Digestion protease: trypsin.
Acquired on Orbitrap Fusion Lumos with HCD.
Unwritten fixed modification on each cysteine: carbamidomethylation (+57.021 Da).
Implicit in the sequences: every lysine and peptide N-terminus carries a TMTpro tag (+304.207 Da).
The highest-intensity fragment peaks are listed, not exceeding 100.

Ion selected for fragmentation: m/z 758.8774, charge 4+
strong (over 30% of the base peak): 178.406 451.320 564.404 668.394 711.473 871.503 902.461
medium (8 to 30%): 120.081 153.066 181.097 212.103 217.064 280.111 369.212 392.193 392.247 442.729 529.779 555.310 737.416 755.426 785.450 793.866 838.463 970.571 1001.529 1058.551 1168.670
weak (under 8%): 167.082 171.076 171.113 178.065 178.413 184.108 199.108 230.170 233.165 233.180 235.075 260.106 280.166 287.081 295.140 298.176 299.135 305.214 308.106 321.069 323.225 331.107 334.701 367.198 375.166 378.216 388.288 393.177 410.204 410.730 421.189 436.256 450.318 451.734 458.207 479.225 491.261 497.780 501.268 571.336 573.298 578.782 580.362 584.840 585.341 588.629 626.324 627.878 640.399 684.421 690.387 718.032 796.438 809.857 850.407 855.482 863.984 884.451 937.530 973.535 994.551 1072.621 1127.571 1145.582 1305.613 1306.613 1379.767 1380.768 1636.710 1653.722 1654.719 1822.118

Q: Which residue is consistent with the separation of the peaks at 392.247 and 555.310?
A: A difference of 163.063 is observed; it matches tyrosine (Y), residue mass 163.063.

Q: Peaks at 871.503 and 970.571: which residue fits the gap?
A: Measured gap 99.068 versus residue mass 99.068: a match to valine (V).

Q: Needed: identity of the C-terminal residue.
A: Lysine [K].

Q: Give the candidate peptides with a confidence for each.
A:
1. SYLSM(ox)VGSCCTSPNPTVCFLK, near certain

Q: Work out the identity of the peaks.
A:
imm. F	120.081
int PT-CO	171.113
int PT-H2O	181.097
int PN-CO	184.108
int PT	199.108
int PN	212.103
int SM(ox)-H2O	217.064
int SM(ox)	235.075
int VC	260.106
int CF-CO	280.111
int PTV-H2O	280.166
int PTV	298.176
int SPN	299.135
intact tag	305.214
int CF	308.106
int CC	321.069
b1	392.247
int PNPT	410.204
int CFL	421.189
y4++	436.256
y1	451.320
int PTVC	458.207
b2	555.310
y2	564.404
y7++	584.840
y7++ isotope	585.341
a3	640.399
b3	668.394
y9++	690.387
y3	711.473
b4-H2O	737.416
b4	755.426
b5-CH4SO	838.463
y4	871.503
b5-H2O	884.451
b5	902.461
b6-CH4SO	937.530
y5	970.571
a6	973.535
b7-CH4SO	994.551
b6	1001.529
b7	1058.551
b8-H2O	1127.571
b8	1145.582
y7	1168.670
b9	1305.613
b9 isotope	1306.613
y9	1379.767
y9 isotope	1380.768
b12	1653.722
b12 isotope	1654.719

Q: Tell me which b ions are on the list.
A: b1, b2, b3, b4, b5, b6, b7, b8, b9 and b12.